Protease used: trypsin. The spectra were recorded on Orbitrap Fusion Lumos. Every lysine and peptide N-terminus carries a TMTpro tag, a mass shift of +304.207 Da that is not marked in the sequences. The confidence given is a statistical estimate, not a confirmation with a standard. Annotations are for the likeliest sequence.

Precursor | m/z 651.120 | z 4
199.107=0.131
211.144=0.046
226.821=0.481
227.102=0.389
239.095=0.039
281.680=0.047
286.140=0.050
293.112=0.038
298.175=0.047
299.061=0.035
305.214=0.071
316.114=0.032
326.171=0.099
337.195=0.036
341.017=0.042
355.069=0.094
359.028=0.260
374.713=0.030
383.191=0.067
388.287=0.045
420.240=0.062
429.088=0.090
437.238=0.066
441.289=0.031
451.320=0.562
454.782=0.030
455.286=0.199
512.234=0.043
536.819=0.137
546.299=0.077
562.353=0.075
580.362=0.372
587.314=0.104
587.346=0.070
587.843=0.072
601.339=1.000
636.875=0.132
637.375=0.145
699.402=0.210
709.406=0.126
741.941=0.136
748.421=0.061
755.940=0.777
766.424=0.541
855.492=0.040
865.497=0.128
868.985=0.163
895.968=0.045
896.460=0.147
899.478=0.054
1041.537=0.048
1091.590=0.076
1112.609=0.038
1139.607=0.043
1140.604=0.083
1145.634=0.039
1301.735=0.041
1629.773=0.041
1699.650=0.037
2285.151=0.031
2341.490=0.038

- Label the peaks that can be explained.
  451.320 -> y1 +K; 580.362 -> y2 +E; 709.406 -> y3 +E; 766.424 -> y4 +G; 865.497 -> y5 +V; 1091.590 -> y7 +PE; 546.299 -> y7²⁺; 1301.735 -> y9 +PL; 420.240 -> b1 +D; 455.286 -> b3²⁺ +GK; 536.819 -> b4²⁺ +Y; 601.339 -> b5²⁺ +E; 699.402 -> b7²⁺ +VP; 755.940 -> b8²⁺ +L; 868.985 -> b10²⁺ +PE; 562.353 -> y2-H2O; 281.680 -> y2-H2O²⁺; 748.421 -> y4-H2O; 374.713 -> y4-H2O²⁺; 199.107 -> PE-CO internal; 211.144 -> PL internal; 227.102 -> PE internal; 286.140 -> EVG internal; 293.112 -> YE internal; 316.114 -> GEE internal; 326.171 -> EVP internal; 383.191 -> PEVG internal; 437.238 -> PLPE internal; 512.234 -> PEVGE internal; 305.214 -> intact tag

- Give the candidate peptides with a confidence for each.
  DGKYEVPLPEVGEEK (99%)